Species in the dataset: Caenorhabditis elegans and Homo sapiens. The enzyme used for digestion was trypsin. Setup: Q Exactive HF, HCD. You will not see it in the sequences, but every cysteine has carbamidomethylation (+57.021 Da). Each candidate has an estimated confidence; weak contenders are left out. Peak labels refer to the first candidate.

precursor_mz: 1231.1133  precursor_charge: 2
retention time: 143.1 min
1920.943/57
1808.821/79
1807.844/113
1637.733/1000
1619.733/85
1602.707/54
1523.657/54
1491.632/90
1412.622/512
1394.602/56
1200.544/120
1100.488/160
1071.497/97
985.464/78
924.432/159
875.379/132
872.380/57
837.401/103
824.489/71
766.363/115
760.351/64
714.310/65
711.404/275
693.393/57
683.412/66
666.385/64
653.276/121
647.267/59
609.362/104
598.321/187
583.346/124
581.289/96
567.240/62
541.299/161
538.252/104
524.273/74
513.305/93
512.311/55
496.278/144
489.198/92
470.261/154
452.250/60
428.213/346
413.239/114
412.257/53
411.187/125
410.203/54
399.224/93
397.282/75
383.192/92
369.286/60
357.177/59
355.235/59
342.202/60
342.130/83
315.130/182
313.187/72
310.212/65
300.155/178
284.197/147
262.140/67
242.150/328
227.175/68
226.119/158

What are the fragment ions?
y2 +DK at 262.140, y4 +FE at 538.252, y5 +D at 653.276, y6 +L at 766.363, y7 +A at 837.401, y8 +S at 924.432, y9 +F at 1071.497, y10 +E at 1200.544, y12 +PD at 1412.622, y14 +PQ at 1637.733, y16 +GI at 1807.844, b2 +LQ at 242.150, b3 +A at 313.187, b4 +D at 428.213, b5 +I at 541.299, b7 +LG at 711.404, b8 +I at 824.489, y12-H2O at 1394.602, y13-NH3 at 1523.657, y14-H2O at 1619.733, b4-H2O at 410.203, b4-NH3 at 411.187, b5-NH3 at 524.273, b7-H2O at 693.393, a5 at 513.305, a7 at 683.412, int PQ at 226.119, int IL at 227.175, int ILG at 284.197, int ADI at 300.155, int QAD at 315.130, int PDE at 342.130, int DIL at 342.202, int ILGI at 397.282, int DILG at 399.224, int ADIL at 413.239, int PDEF at 489.198, int PQPDE at 567.240, int PDEFSA at 647.267, int PQPDEF at 714.310

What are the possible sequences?
* LQADILGIPQPDEFSALDFEDK, probability 99%

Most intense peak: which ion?
At m/z 1637.733 the ion is y14, which denotes the last 14 residues (PQPDEFSALDFEDK), charge 1+.

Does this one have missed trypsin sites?
Zero missed sites.

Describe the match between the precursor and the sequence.
The calculated m/z equals 1231.1103; accordingly, the error equals +2.4 ppm.

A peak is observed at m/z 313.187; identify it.
The annotation at m/z 313.187 is b3, which stands for the first 3 residues (LQA), charge 1+.